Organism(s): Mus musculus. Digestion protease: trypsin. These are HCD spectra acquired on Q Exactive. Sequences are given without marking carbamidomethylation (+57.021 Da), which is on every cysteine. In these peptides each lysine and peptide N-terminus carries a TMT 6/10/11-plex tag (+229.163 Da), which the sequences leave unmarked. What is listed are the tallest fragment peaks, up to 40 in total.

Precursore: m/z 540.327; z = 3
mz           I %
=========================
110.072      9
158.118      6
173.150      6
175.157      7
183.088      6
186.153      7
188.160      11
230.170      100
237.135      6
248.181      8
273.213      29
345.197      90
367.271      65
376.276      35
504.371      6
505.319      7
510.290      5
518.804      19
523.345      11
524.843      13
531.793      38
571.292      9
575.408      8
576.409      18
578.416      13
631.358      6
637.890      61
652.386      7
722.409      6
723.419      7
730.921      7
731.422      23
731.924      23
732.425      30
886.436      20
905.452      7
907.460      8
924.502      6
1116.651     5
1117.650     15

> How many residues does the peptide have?
It has 8 residues.

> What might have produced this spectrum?
DPESLDKK 0.98

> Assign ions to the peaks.
tag ion (230.17); b1 (345.20); y2 2+ (367.27); y1 (376.28); y5 2+ (524.84); b3 (571.29); y7 2+ (637.89); b6 (886.44)

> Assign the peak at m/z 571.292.
mz=571.292; ion=b3; description=the first 3 residues (DPE), charge 1+

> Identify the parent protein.
Microtubule-associated protein (Map4, A0A0G2JFH2), residues 963 to 970.

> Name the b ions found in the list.
b1, b3 and b6.